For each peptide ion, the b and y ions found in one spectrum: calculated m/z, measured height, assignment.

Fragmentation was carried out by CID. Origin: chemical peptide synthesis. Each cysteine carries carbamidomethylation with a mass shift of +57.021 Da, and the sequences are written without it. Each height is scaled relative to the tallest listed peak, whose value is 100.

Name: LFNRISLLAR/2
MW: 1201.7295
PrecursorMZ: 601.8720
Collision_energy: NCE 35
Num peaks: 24
175.1190 22 y(1)
246.1561 9 y(2)
261.1598 9 b(2)
280.1818 1 y(5)^2
359.2401 12 y(3)
366.2136 1 b(6)^2
375.2027 8 b(3)
414.7743 10 y(7)^2
422.7556 4 b(7)^2
471.7958 17 y(8)^2
472.3242 21 y(4)
479.2976 1 b(8)^2
531.3038 35 b(4)
545.3300 17 y(9)^2
559.3562 85 y(5)
644.3879 12 b(5)
672.4403 83 y(6)
731.4199 14 b(6)
828.5414 5 y(7)
844.5040 39 b(7)
942.5844 5 y(8)
957.5880 54 b(8)
1028.6251 100 b(9)
1089.6527 1 y(9)

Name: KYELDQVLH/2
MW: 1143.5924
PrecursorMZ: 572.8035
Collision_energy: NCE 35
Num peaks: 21
269.1608 15 y(2)
292.1656 6 b(2)
306.1610 1 y(5)^2
325.1632 1 b(5)^2
362.7030 1 y(6)^2
368.2292 5 y(3)
389.1925 1 b(6)^2
421.2082 5 b(3)
427.2243 1 y(7)^2
438.7267 1 b(7)^2
496.2878 15 y(4)
508.7560 3 y(8)^2
534.2922 7 b(4)
611.3148 16 y(5)
649.3192 24 b(5)
724.3988 22 y(6)
777.3777 6 b(6)
853.4414 38 y(7)
876.4462 25 b(7)
989.5302 100 b(8)
1016.5048 65 y(8)

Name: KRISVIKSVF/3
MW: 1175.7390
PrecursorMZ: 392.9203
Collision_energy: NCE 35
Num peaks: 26
143.1053 1 b(2)^2
166.0863 100 y(1)
243.1634 1 b(4)^2
265.1547 6 y(2)
285.2033 7 b(2)
292.6976 7 b(5)^2
297.1865 28 y(5)^2
346.7207 3 y(6)^2
349.2396 4 b(6)^2
352.1867 3 y(3)
398.2874 1 b(3)
413.2871 19 b(7)^2
446.7787 1 y(8)^2
456.8031 11 b(8)^2
480.2816 48 y(4)
485.3195 2 b(4)
506.3373 86 b(9)^2
524.8293 18 y(9)^2
584.3879 4 b(5)
593.3657 55 y(5)
692.4341 5 y(6)
697.4719 9 b(6)
779.4662 1 y(7)
825.5669 1 b(7)
892.5502 1 y(8)
912.5989 1 b(8)

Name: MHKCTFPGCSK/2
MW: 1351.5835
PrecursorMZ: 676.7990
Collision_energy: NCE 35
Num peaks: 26
234.1448 3 y(2)
269.1067 76 b(2)
348.1627 1 y(6)^2
394.1755 3 y(3)
397.2016 14 b(3)
403.1778 1 b(6)^2
451.1969 7 y(4)
478.7019 1 y(8)^2
480.2149 1 b(8)^2
542.7493 49 y(9)^2
548.2497 88 y(5)
557.2323 13 b(4)
560.2303 2 b(9)^2
603.7463 8 b(10)^2
611.2788 54 y(10)^2
658.2800 15 b(5)
695.3181 22 y(6)
796.3658 28 y(7)
805.3484 55 b(6)
902.4011 5 b(7)
956.3964 90 y(8)
959.4226 4 b(8)
1084.4915 100 y(9)
1119.4532 6 b(9)
1206.4852 3 b(10)
1221.5503 2 y(10)

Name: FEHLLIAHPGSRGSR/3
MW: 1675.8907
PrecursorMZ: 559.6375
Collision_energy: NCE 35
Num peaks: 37
160.0899 1 y(3)^2
175.1190 2 y(1)
262.1510 1 y(2)
264.1343 1 b(4)^2
277.1183 3 b(2)
281.6564 1 y(5)^2
310.1672 1 y(6)^2
319.1725 1 y(3)
320.6763 1 b(5)^2
358.6935 10 y(7)^2
377.2183 1 b(6)^2
412.7369 1 b(7)^2
414.1772 19 b(3)
427.2230 16 y(8)^2
462.7415 33 y(9)^2
475.2736 3 y(4)
481.2664 3 b(8)^2
519.2836 44 y(10)^2
527.2612 37 b(4)
562.3056 1 y(5)
575.8256 100 y(11)^2
619.3270 3 y(6)
632.3677 61 y(12)^2
640.3453 12 b(5)
679.8701 3 b(12)^2
700.8971 34 y(13)^2
716.3798 7 y(7)
753.4294 8 b(6)
765.4184 5 y(14)^2
824.4665 5 b(7)
853.4387 1 y(8)
924.4758 1 y(9)
961.5254 4 b(8)
1037.5599 1 y(10)
1058.5781 1 b(9)
1115.5996 1 b(10)
1202.6317 1 b(11)

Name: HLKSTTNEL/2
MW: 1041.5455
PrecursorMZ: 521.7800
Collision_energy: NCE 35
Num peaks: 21
233.6423 4 b(4)^2
251.1503 56 b(2)
261.1445 4 y(2)
284.1661 2 b(5)^2
334.6899 1 b(6)^2
375.1874 14 y(3)
379.2452 11 b(3)
391.7114 15 b(7)^2
396.7085 3 y(7)^2
453.2505 1 y(8)^2
456.2327 100 b(8)^2
466.2773 4 b(4)
476.2351 18 y(4)
567.3250 4 b(5)
577.2828 2 y(5)
664.3148 6 y(6)
668.3726 17 b(6)
782.4155 30 b(7)
792.4098 88 y(7)
905.4938 30 y(8)
911.4581 2 b(8)

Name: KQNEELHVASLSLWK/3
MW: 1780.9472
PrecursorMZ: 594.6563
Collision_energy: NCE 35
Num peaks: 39
186.1055 8 b(3)^2
257.1608 1 b(2)
267.1577 1 y(4)^2
315.1481 4 b(5)^2
333.1921 9 y(2)
367.2158 1 y(6)^2
371.2037 4 b(3)
402.7343 3 y(7)^2
440.2196 100 b(7)^2
446.2762 8 y(3)
452.2686 1 y(8)^2
489.7538 51 b(8)^2
500.2463 8 b(4)
520.7980 35 y(9)^2
525.2723 17 b(9)^2
533.3082 27 y(4)
568.7884 22 b(10)^2
577.3400 91 y(10)^2
625.3304 6 b(11)^2
629.2889 22 b(5)
641.8613 6 y(11)^2
646.3923 7 y(5)
668.8464 13 b(12)^2
706.3826 6 y(12)^2
725.3884 19 b(13)^2
733.4243 34 y(6)
742.3730 34 b(6)
763.4041 33 y(13)^2
804.4614 95 y(7)
818.4281 69 b(14)^2
827.4334 50 y(14)^2
879.4319 11 b(7)
903.5298 45 y(8)
978.5003 3 b(8)
1040.5887 3 y(9)
1049.5375 1 b(9)
1153.6729 1 y(10)
1411.7579 1 y(12)
1449.7697 1 b(13)

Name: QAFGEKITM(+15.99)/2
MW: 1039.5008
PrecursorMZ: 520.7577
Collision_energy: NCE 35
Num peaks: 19
166.0532 24 y(1)
200.1030 13 b(2)
267.1009 52 y(2)
319.1649 1 y(5)^2
331.1689 3 b(6)^2
347.1714 15 b(3)
380.1850 9 y(3)
404.1928 2 b(4)
421.2098 100 y(7)^2
456.7284 2 y(8)^2
508.2799 67 y(4)
533.2354 2 b(5)
637.3225 20 y(5)
661.3304 1 b(6)
694.3440 63 y(6)
774.4145 6 b(7)
841.4124 51 y(7)
875.4622 11 b(8)
912.4495 2 y(8)

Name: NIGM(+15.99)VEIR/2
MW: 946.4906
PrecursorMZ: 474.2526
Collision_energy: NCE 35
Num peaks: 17
175.1190 1 y(1)
228.1343 17 b(2)
258.6606 1 y(4)^2
285.1557 1 b(3)
288.2030 4 y(2)
332.1783 1 y(5)^2
360.6891 1 y(6)^2
417.2311 11 y(7)^2
417.2456 11 y(3)
432.1911 3 b(4)
516.3140 4 y(4)
531.2595 2 b(5)
660.3021 3 b(6)
663.3494 4 y(5)
720.3709 100 y(6)
773.3862 2 b(7)
833.4550 1 y(7)

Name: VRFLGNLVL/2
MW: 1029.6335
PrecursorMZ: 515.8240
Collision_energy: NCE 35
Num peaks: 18
231.1703 5 y(2)
256.1768 1 b(2)
287.1790 1 b(5)^2
344.2005 1 b(6)^2
344.2544 1 y(3)
400.7425 22 b(7)^2
403.2452 1 b(3)
450.2767 100 b(8)^2
458.2973 1 y(4)
466.2898 1 y(8)^2
516.3293 1 b(4)
573.3508 1 b(5)
628.4028 1 y(6)
687.3937 3 b(6)
775.4713 1 y(7)
800.4777 30 b(7)
899.5461 9 b(8)
931.5724 1 y(8)

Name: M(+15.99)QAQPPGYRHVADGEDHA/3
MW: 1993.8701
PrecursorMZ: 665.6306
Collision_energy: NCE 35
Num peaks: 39
227.1139 2 y(2)
236.0953 1 y(4)^2
276.1013 10 b(2)
322.1195 1 y(6)^2
342.1408 2 y(3)
347.1384 9 b(3)
357.6381 1 y(7)^2
407.1723 1 y(8)^2
471.1834 1 y(4)
475.1969 14 b(4)
523.2478 1 b(9)^2
528.2049 7 y(5)
553.7523 2 y(10)^2
572.2497 1 b(5)
591.7773 2 b(10)^2
635.2840 6 y(11)^2
641.3115 7 b(11)^2
643.2318 5 y(6)
669.3025 1 b(6)
676.8300 1 b(12)^2
712.3211 5 y(13)^2
714.2689 4 y(7)
726.3239 1 b(7)
734.3435 5 b(13)^2
760.8475 100 y(14)^2
813.3373 1 y(8)
824.8768 10 y(15)^2
827.3755 3 b(15)^2
860.3953 42 y(16)^2
889.3873 1 b(8)
924.4246 2 y(17)^2
950.3962 1 y(9)
953.4185 1 b(17)^2
1045.4884 1 b(9)
1106.4973 1 y(10)
1269.5607 1 y(11)
1281.6157 1 b(11)
1423.6349 1 y(13)
1520.6876 1 y(14)

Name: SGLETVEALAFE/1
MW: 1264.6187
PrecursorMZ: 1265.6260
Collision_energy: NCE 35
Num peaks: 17
366.1660 1 y(3)
387.1874 1 b(4)
479.2500 1 y(4)
488.2351 1 b(5)
550.2871 1 y(5)
587.3035 3 b(6)
679.3297 4 y(6)
716.3461 4 b(7)
778.3981 1 y(7)
787.3832 17 b(8)
879.4458 1 y(8)
900.4673 42 b(9)
971.5044 100 b(10)
1008.4884 1 y(9)
1118.5729 84 b(11)
1121.5725 1 y(10)
1178.5940 1 y(11)